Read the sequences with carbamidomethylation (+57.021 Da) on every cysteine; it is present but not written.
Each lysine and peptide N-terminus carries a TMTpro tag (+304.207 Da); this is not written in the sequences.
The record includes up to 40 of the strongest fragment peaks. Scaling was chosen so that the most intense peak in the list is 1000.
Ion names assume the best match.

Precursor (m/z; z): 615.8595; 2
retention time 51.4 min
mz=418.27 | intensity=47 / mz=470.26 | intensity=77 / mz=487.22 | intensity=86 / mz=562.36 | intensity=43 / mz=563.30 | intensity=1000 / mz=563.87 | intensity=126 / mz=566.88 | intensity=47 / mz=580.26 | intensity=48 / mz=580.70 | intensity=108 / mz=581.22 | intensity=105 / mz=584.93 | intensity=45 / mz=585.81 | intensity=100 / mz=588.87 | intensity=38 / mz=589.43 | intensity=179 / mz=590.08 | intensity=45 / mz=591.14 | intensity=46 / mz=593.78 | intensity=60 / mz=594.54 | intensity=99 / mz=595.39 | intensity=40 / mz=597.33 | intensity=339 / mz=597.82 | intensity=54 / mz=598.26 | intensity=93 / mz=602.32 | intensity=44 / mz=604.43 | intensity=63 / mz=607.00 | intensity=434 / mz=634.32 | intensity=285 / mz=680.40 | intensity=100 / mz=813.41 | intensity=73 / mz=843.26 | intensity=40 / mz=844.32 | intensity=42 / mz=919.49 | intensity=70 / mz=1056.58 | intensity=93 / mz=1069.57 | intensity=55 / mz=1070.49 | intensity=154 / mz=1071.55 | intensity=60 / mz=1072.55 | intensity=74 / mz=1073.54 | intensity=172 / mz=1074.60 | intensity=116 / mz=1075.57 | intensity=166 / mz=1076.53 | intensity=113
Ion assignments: y5 = 597.33, y7 = 813.41, b1 = 418.27, b3 = 634.32, b6 = 919.49, b7 = 1056.58, y5-NH3 = 580.26, prec-H2O(2+) = 607.00
Suggested sequence: LTDTLAHR
Certainty: 98%
Modified residues: only the fixed ones
Calculated monoisotopic mass: 1229.7053 Da
Precursor mass error: -0.7 ppm
Share of listed intensity explained: 28%
Bonds covered: 4 of 7
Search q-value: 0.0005
Neutral mass: 1229.704 Da
Stretches of unproven order: T2-D3, T4-A6

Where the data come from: The specimen is from Streptomyces formicae. Conditions of this sample: material: whole-cell biomass; medium: SFM agar; time: 5 days growth. Cleaved with trypsin. The fragmentation method was CID, and the measurements were made on Orbitrap Eclipse. Fragment m/z values are accurate only to about 0.5.